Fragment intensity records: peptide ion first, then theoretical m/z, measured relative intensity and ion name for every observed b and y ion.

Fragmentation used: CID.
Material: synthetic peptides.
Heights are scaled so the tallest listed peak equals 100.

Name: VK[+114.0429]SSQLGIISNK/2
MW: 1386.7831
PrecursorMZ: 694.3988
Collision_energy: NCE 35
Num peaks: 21
261.1557 6 y2
342.2136 21 b2
348.1878 26 y3
429.2456 12 b3
436.7636 1 y8++
461.2718 42 y4
516.2776 2 b4
574.3559 6 y5
621.3461 3 b11++
631.3774 29 y6
644.3362 27 b5
744.4614 15 y7
757.4203 16 b6
814.4418 5 b7
872.5200 6 y8
927.5258 31 b8
959.5520 23 y9
1040.6099 31 b9
1046.5841 100 y10
1127.6418 5 b10
1241.6848 4 b11

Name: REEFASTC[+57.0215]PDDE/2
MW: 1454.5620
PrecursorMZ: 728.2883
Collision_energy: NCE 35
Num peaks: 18
263.0874 6 y2
411.1931 1 b7++
415.1936 4 b3
475.1671 71 y4
562.2620 10 b4
597.2482 7 b10++
633.2991 32 b5
635.1978 33 y5
654.7617 56 b11++
720.3311 7 b6
736.2454 2 y6
821.3788 32 b7
823.2775 21 y7
894.3146 7 y8
981.4095 100 b8
1041.3829 3 y9
1193.4891 16 b10
1308.5161 3 b11

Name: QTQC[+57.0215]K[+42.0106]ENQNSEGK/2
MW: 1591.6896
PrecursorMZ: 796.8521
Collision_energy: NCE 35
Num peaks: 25
333.1768 11 y3
358.1721 8 b3
409.1791 1 b6++
420.2089 34 y4
518.2028 11 b4
534.2518 40 y5
538.2543 1 y9++
618.2697 40 y10++
662.3104 24 y6
682.2990 39 y11++
688.3083 8 b5
723.7993 3 b12++
732.8228 12 y12++
776.3533 100 y7
817.3509 10 b6
905.3959 72 y8
931.3938 5 b7
1059.4524 8 b8
1075.5015 34 y9
1173.4954 6 b9
1235.5321 29 y10
1260.5273 3 b10
1363.5907 6 y11
1389.5699 12 b11
1446.5914 5 b12

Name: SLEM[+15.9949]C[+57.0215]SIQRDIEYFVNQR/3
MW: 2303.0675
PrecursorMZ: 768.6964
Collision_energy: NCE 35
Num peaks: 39
303.1775 4 y2
330.1660 4 b3
332.1823 2 y5++
413.7140 11 y6++
417.2205 50 y3
477.2014 6 b4
478.2352 2 y7++
516.2889 75 y4
534.7773 4 y8++
561.2575 8 b9++
592.2908 2 y9++
618.7710 37 b10++
637.2320 6 b5
663.3573 79 y5
670.3413 27 y10++
675.3130 34 b11++
724.2640 4 b6
734.3706 26 y11++
739.8344 100 b12++
790.9126 7 y12++
821.3660 73 b13++
826.4206 87 y6
834.4286 19 y13++
837.3481 6 b7
894.9002 66 b14++
914.4440 26 y14++
944.4344 39 b15++
955.4632 95 y7
965.4067 8 b8
987.9617 36 y15++
1001.4559 9 b16++
1052.4829 51 y16++
1065.4851 9 b17++
1068.5472 7 y8
1121.5078 4 b9
1183.5742 5 y9
1236.5348 7 b10
1349.6188 7 b11
1478.6614 5 b12